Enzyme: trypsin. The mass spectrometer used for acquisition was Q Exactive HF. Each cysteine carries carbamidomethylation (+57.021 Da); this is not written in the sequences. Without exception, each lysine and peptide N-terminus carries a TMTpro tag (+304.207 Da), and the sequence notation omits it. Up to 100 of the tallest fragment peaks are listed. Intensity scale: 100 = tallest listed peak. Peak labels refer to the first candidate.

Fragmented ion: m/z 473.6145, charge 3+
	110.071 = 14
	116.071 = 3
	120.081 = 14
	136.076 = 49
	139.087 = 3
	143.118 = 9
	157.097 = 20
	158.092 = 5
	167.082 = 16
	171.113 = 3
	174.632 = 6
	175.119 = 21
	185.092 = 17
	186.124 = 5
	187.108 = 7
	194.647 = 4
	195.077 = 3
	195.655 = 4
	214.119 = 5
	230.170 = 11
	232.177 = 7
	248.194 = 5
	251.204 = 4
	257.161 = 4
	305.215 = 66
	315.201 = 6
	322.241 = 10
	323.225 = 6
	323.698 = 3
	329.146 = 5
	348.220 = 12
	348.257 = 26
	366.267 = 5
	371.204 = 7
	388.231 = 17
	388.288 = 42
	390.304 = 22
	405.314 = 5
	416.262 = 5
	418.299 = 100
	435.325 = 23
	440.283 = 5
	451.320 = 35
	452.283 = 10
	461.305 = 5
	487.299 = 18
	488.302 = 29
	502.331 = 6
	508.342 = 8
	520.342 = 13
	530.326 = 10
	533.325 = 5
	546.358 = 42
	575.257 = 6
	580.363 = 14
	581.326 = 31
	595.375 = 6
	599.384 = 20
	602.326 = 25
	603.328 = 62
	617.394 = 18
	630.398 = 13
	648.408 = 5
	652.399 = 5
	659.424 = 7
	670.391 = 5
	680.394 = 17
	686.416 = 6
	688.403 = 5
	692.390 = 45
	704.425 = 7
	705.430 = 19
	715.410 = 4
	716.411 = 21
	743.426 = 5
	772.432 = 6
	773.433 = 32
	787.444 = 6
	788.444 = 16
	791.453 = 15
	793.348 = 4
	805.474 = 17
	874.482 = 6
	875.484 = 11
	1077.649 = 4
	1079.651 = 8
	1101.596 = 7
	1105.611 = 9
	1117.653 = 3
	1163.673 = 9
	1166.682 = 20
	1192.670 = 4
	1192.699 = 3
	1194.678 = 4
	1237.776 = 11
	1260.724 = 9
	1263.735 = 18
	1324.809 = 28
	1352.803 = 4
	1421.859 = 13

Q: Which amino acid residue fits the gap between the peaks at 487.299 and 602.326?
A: gap=115.027; residue=aspartate (D); residue mass=115.027

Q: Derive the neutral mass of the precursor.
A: Multiplying (m/z − 1.00728) by 3 gives a neutral mass of 1417.822 Da.

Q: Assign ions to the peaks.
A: 175.119 y(1), 388.231 y(3), 487.299 y(4), 602.326 y(5), 715.410 y(6), 772.432 y(7), 418.299 b(1), 546.358 b(2), 704.425 b(4), 158.092 y(1)-NH3, 257.161 y(2)-NH3, 371.204 y(3)-NH3, 686.416 b(4)-H2O, 390.304 a(1), 329.146 DVN internal, 305.215 whole tag

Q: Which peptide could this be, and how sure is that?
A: LQTGLDVNVR
Reliability: confident, 99%

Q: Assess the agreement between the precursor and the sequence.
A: Theoretical m/z 473.6144; mass error +0.2 ppm.

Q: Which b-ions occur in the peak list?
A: b1, b2 and b4.

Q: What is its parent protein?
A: Ubiquitin carboxyl-terminal hydrolase (Mindy2, A0ABK0M6W4), residues 309 to 318.